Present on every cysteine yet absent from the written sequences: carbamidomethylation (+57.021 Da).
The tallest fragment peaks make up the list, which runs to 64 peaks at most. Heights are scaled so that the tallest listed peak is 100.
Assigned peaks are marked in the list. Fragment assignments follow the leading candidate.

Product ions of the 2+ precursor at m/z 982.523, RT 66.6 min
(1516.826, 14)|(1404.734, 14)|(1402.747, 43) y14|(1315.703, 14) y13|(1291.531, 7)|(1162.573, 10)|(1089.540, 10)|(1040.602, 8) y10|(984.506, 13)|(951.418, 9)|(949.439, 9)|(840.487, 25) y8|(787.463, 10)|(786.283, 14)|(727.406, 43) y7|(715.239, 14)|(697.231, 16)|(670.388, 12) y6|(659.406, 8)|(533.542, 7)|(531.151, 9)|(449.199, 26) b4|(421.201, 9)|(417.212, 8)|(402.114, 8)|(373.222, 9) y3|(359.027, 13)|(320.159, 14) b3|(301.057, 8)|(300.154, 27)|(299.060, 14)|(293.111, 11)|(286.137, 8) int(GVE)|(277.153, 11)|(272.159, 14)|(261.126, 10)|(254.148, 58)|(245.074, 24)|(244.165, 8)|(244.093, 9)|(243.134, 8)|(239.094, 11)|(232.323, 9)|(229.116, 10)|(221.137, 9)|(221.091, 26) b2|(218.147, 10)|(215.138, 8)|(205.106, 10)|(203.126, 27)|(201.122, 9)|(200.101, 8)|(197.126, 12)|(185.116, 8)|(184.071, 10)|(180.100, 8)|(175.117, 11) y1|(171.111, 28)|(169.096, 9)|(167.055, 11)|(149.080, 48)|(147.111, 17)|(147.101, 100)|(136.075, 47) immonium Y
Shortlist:
* YGVEISSSTSILGPSIPTR - firm
Calculated monoisotopic mass: 1963.0262 Da
Share of listed intensity explained: 27%
Bonds covered: 11 of 18
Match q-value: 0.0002
Species: Sus scrofa
Residues the ladder does not order: Y1-G2, S7-T9, S10-I11, P14-I16, P17-T18

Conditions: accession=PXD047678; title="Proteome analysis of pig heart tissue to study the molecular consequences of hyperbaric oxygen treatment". The material is from Sus scrofa domesticus. Sample details: material: heart tissue (left ventricle); treatment: control (normobaric ventilation); extract: Triton X-100 insoluble pellet (myofilaments). Proteins were subjected to digestion with trypsin. Instrument: Q Exactive; fragmentation: HCD.